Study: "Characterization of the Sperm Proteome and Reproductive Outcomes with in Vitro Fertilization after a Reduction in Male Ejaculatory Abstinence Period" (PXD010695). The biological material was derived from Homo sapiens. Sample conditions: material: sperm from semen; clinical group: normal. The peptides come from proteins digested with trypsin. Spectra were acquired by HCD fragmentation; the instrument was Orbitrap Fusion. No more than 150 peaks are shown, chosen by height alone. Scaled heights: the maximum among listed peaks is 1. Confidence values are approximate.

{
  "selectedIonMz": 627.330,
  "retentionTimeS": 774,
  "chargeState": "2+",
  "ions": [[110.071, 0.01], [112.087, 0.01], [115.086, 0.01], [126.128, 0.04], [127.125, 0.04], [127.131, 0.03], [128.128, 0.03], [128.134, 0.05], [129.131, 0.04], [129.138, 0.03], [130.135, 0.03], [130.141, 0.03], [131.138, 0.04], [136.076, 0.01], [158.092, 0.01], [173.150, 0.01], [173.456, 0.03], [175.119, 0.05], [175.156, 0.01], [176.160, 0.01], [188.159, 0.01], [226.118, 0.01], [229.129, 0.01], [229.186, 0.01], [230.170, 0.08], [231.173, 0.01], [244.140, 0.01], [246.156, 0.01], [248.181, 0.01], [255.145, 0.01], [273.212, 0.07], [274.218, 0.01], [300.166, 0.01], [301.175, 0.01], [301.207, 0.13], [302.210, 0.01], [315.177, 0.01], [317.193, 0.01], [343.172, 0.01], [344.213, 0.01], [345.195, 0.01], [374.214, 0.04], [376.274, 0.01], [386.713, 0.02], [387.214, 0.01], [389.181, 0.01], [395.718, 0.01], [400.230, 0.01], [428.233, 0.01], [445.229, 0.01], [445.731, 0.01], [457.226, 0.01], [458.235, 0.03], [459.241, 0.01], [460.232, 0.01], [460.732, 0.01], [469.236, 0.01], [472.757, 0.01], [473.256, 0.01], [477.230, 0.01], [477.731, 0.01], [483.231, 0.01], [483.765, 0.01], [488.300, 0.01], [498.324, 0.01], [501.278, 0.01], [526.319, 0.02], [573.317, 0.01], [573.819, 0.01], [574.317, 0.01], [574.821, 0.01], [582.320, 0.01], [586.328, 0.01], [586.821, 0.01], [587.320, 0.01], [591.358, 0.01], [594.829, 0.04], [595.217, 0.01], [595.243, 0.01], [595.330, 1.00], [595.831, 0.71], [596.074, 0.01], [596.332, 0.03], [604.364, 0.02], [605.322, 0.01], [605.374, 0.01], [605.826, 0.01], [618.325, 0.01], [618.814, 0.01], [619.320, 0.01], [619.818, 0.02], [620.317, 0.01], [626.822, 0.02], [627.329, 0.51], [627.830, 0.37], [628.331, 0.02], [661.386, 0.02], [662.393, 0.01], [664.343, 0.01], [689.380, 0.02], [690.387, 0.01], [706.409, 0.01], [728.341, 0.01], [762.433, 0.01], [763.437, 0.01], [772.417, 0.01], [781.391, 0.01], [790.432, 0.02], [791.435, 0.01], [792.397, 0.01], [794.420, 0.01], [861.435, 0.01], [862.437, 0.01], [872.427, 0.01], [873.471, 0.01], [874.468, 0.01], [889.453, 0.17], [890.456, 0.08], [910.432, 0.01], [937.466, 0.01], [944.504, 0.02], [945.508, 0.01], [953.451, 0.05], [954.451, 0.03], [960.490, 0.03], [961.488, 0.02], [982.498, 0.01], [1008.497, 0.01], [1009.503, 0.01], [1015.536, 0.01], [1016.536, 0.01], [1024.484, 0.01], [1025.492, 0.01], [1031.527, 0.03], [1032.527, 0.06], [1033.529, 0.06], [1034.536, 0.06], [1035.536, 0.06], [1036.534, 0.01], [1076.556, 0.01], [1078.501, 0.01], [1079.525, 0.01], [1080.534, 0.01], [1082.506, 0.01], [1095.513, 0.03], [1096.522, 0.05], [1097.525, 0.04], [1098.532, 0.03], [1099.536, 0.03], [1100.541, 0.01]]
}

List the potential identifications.
[TMT6plex]-APQYTM[Oxidation]AAR
Confidence in the match: 99%

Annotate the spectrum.
m/z 175.119: y1 +R
m/z 246.156: y2 +A
m/z 317.193: y3 +A
m/z 728.341: y6 +YTM[Oxidation]
m/z 953.451: y8 +PQ
m/z 477.230: y8^2
m/z 301.207: b1 +[TMT6plex]-A
m/z 526.319: b3 +PQ
m/z 689.380: b4 +Y
m/z 790.432: b5 +T
m/z 937.466: b6 +M[Oxidation]
m/z 1008.497: b7 +A
m/z 158.092: y1-NH3
m/z 229.129: y2-NH3
m/z 300.166: y3-NH3
m/z 400.230: y4-CH4SO
m/z 501.278: y5-CH4SO
m/z 664.343: y6-CH4SO
m/z 792.397: y7-CH4SO
m/z 889.453: y8-CH4SO
m/z 445.229: y8-CH4SO^2
m/z 772.417: b5-H2O
m/z 873.471: b6-CH4SO
m/z 944.504: b7-CH4SO
m/z 1015.536: b8-CH4SO
m/z 273.212: a1
m/z 498.324: a3
m/z 661.386: a4
m/z 762.433: a5
m/z 595.330: p-CH4SO^2
m/z 618.325: p-H2O^2
m/z 618.814: p-NH3^2
m/z 627.329: p^2
m/z 112.087: imm(R-NH3)
m/z 136.076: imm(Y)
m/z 230.170: whole tag
m/z 126.128: reporter ion
m/z 127.125: reporter ion
m/z 127.131: reporter ion
m/z 128.128: reporter ion
m/z 128.134: reporter ion
m/z 129.131: reporter ion
m/z 129.138: reporter ion
m/z 130.135: reporter ion
m/z 130.141: reporter ion
m/z 131.138: reporter ion
m/z 231.173: whole tag 13C
m/z 274.218: a1 13C
m/z 302.210: b1 13C
m/z 445.731: y8-CH4SO^2 13C
m/z 477.731: y8^2 13C
m/z 595.831: p-CH4SO^2 13C
m/z 596.332: p-CH4SO^2 13C2
m/z 619.320: p-NH3^2 13C
m/z 627.830: p^2 13C
m/z 628.331: p^2 13C2
m/z 662.393: a4 13C
m/z 690.387: b4 13C
m/z 763.437: a5 13C
m/z 791.435: b5 13C
m/z 874.468: b6-CH4SO 13C
m/z 890.456: y8-CH4SO 13C
m/z 945.508: b7-CH4SO 13C
m/z 954.451: y8 13C
m/z 1009.503: b7 13C
m/z 1016.536: b8-CH4SO 13C

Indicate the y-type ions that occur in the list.
y1, y2, y3, y6 and y8.

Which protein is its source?
Ciliary microtubule associated protein 1A (CIMAP1A, Q96PU9), residues 197 to 205.

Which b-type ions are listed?
b1, b3, b4, b5, b6 and b7.